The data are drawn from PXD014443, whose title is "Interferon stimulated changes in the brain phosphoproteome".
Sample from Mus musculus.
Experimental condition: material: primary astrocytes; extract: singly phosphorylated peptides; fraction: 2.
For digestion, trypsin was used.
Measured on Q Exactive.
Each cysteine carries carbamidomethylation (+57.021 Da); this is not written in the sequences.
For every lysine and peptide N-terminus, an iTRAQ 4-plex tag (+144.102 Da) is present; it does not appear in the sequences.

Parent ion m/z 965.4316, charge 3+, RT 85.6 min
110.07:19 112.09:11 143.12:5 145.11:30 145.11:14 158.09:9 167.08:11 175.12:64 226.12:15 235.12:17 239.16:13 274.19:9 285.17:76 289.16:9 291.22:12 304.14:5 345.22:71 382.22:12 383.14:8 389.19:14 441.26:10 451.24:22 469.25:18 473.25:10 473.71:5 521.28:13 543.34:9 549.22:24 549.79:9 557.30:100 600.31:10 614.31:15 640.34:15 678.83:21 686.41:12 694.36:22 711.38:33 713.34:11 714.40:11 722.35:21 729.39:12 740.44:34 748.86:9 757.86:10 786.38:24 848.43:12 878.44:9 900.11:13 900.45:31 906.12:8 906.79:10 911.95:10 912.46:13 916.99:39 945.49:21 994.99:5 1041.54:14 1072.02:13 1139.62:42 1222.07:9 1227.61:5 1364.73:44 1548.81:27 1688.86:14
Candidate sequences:
- IGGGREPTEGEESAGLS[Phospho]PHAT[Phospho]PDAVR	98%
PTMs: phosphorylation on S17 and phosphorylation on T21
Monoisotopic mass: 2893.2766 Da
Mass error: -1.3 ppm
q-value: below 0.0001
Stretches of unproven order: I1-E6, P7-E9, L16-P18, H19-T21, P22-D23
Fragment assignments: y5+ = 557.30 | y3+ = 345.22 | y1+ = 175.12 | y7-H3PO4+ = 711.38 | tag ion = 145.11 | b15++ = 786.38 | b13++ = 722.35 | y9-H3PO4+ = 945.49 | b12++ = 678.83 | H immonium = 110.07 | internal PH = 235.12 | y6-H3PO4+ = 640.34 | b11++ = 614.31 | b9+ = 1041.54 | b9++ = 521.28 | y8-H3PO4+ = 848.43 | a6+ = 686.41 | R-NH3 immonium = 112.09 | b13-H2O++ = 713.34 | b6+ = 714.40 | y9-H3PO4++ = 473.25 | b14++ = 757.86 | y2+ = 274.19 | b14-H2O++ = 748.86 | b10++ = 549.79 | y1-NH3+ = 158.09 | b11+ = 1227.61 | y8++ = 473.71